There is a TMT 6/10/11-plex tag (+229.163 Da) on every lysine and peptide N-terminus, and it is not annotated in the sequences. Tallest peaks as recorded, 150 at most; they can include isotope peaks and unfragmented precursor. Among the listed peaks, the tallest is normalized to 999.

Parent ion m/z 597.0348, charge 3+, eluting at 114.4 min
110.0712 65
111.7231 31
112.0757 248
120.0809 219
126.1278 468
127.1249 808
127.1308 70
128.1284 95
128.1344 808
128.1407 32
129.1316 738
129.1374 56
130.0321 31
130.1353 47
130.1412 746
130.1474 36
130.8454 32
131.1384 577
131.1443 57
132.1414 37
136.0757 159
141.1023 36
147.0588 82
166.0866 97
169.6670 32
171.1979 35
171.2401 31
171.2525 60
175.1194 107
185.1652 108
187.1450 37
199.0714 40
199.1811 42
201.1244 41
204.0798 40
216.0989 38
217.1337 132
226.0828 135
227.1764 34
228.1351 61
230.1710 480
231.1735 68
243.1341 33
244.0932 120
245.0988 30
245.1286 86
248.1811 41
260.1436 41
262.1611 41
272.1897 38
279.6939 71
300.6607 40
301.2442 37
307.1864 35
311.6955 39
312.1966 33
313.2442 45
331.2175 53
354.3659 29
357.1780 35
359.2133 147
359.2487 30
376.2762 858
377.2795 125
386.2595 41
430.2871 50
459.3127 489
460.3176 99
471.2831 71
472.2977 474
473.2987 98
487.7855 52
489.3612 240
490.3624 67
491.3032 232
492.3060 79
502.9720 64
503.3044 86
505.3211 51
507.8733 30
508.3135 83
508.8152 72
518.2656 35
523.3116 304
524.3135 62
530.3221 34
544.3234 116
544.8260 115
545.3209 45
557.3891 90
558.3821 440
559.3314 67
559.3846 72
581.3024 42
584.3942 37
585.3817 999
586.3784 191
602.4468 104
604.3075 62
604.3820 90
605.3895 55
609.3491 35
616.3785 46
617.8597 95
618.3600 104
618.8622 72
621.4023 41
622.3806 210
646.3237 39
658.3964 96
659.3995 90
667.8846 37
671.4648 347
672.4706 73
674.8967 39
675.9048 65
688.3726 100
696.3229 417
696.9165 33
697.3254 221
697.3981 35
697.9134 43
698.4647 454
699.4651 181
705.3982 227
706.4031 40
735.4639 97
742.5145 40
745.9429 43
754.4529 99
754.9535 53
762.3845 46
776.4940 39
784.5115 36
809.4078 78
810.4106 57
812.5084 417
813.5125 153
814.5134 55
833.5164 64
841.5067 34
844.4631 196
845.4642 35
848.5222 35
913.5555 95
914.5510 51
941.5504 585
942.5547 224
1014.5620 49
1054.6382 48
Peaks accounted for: 376.2762 y1, 523.3116 y2, 262.1611 y2^2, 622.3806 y3, 311.6955 y3^2, 735.4639 y4, 359.2133 b1, 472.2977 b2, 585.3817 b3, 698.4647 b4, 812.5084 b5, 941.5504 b6, 1054.6382 b7, 359.2487 y1-NH3, 459.3127 y2-CH4SO, 558.3821 y3-CH4SO, 279.6939 y3-CH4SO^2, 671.4648 y4-CH4SO, 331.2175 a1, 557.3891 a3, 784.5115 a5, 913.5555 a6, 357.1780 internal INE, 230.1710 tag ion, 126.1278 reporter, 127.1249 reporter, 127.1308 reporter, 128.1284 reporter, 128.1344 reporter, 128.1407 reporter, 129.1316 reporter, 129.1374 reporter, 130.1353 reporter, 130.1412 reporter, 130.1474 reporter, 131.1384 reporter, 131.1443 reporter, 132.1414 reporter iso1, 231.1735 tag ion iso1, 312.1966 y3^2 iso1, 377.2795 y1 iso1, 460.3176 y2-CH4SO iso1, 473.2987 b2 iso1, 524.3135 y2 iso1, 559.3846 y3-CH4SO iso1, 672.4706 y4-CH4SO iso1, 699.4651 b4 iso1, 813.5125 b5 iso1, 814.5134 b5 iso2, 914.5510 a6 iso1, 942.5547 b6 iso1
Leading candidate: ELIINEILVM[Oxidation]K
Posterior probability: 99%
Matched intensity: 63%; Bond coverage: 10 of 10; Taxon: Homo sapiens; Precursor neutral mass: 1788.083 Da

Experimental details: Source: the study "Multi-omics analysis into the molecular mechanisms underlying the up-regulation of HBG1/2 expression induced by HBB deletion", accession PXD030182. The sample analysed here came from Homo sapiens. Sample details: strain: HUDEP2; material: cells; mixed conditions: wild type and HBB knockout. The digest was prepared with trypsin. Which instrument and fragmentation? LTQ Orbitrap and HCD.